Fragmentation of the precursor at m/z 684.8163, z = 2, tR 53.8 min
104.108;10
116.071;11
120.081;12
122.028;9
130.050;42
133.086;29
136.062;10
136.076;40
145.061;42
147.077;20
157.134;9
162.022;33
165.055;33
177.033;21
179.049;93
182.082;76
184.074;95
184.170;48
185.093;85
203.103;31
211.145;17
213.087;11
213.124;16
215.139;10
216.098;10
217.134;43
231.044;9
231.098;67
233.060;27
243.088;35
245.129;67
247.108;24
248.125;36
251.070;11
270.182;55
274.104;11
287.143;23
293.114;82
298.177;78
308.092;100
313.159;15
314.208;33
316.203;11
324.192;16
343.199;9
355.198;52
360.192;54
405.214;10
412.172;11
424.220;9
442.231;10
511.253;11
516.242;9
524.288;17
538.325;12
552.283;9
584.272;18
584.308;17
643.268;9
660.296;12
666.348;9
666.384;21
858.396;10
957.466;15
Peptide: [Acetyl]-AALGSSSQNVTEY, 99%
Modifications: acetylation on the N-terminus | Elemental formula: C57H89N15O24 | Calculated monoisotopic mass: 1367.6205 Da | Intensity explained: 28% | Cleavages seen: 7 of 12 | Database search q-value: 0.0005 | From protein: General transcription factor IIF subunit 1 (Gtf2f1, Q3THK3) | Location: 2-14 | Neutral mass: 1367.618 Da | Order taken from the database: A1-A2, S6-N9, T11-E12
Fragment ions:
mz,ion
136.08,imm Y
182.08,y1
185.09,b2
270.18,a3
293.11,y2-H2O
298.18,b3
355.20,b4
412.17,y3
424.22,b5-H2O
442.23,b5
511.25,b6-H2O
858.40,b9
957.47,b10

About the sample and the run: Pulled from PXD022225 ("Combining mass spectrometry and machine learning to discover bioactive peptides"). Organism: Mus musculus. Sample conditions: material: liver; strain: C57BL/KS; genotype: Lepr db/+; health: lean control; time: age 15 weeks. The peptides were measured without protease digestion. Fragmentation used: HCD.